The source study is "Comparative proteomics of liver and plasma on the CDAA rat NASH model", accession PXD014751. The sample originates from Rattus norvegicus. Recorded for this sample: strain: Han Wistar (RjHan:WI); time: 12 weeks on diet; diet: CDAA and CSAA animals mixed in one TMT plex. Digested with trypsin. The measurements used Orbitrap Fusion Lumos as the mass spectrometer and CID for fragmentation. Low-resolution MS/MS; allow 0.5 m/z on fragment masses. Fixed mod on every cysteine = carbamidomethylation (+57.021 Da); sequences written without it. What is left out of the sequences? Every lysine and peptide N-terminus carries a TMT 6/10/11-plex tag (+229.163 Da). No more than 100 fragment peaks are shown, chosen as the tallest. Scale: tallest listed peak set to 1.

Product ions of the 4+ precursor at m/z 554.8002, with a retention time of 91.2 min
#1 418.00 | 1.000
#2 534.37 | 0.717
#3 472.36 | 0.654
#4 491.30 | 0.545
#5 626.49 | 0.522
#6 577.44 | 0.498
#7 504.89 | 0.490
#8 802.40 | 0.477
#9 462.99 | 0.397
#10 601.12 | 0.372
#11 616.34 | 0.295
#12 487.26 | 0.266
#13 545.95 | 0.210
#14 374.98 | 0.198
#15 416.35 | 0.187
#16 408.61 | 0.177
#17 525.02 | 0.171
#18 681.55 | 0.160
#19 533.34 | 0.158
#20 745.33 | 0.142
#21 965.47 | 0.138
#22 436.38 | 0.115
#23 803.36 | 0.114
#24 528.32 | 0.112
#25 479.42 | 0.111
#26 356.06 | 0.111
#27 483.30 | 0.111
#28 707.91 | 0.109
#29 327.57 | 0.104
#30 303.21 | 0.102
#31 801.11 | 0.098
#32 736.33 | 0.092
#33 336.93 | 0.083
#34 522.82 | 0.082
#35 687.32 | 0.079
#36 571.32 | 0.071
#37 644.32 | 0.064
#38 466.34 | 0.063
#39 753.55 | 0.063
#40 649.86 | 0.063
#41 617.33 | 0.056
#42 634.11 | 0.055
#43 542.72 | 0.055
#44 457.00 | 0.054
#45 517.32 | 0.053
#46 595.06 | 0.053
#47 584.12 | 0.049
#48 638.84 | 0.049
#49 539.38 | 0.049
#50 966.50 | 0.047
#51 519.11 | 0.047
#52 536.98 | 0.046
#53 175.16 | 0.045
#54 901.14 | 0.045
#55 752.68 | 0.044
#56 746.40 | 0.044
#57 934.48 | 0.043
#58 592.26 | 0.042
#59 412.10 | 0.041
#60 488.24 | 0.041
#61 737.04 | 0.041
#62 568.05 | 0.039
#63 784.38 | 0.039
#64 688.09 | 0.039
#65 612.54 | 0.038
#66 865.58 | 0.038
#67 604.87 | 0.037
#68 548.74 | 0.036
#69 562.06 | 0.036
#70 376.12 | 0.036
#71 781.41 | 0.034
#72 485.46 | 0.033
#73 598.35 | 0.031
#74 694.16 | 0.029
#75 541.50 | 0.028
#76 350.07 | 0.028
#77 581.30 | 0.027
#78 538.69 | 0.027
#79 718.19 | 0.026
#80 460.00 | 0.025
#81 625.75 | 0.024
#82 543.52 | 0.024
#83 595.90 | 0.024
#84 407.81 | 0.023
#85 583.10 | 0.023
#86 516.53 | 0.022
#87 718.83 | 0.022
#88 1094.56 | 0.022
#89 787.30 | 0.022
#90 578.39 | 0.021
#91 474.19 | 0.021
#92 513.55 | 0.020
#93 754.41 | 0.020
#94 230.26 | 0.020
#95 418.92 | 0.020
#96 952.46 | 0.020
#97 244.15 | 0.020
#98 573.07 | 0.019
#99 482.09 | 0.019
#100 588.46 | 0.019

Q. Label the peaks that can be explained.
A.
mz,ion
175.16,y1+
303.21,y2+
416.35,y3+
487.26,y4+
616.34,y5+
745.33,y6+
802.40,y7+
965.47,y8+
483.30,y8++
1094.56,y9+
604.87,y11++
436.38,b5++
504.89,b6++
533.34,b7++
374.98,b8+++
626.49,b9++
418.00,b9+++
707.91,b10++
472.36,b10+++
736.33,b11++
491.30,b11+++
801.11,b12++
534.37,b12+++
865.58,b13++
577.44,b13+++
601.12,b14+++
681.55,b16+++
598.35,y5-H2O+
784.38,y7-H2O+
488.24,y4+ M+1
746.40,y6+ M+1
803.36,y7+ M+1
966.50,y8+ M+1

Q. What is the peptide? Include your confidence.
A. {"GKIGGHGGEYGEEALQR": 0.99}

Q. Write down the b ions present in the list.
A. b5, b6, b7, b8, b9, b10, b11, b12, b13, b14 and b16.

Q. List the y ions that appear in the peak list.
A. y1, y2, y3, y4, y5, y6, y7, y8, y9 and y11.

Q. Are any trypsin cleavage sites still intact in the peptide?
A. Missed cleavage count: 1; located after K2.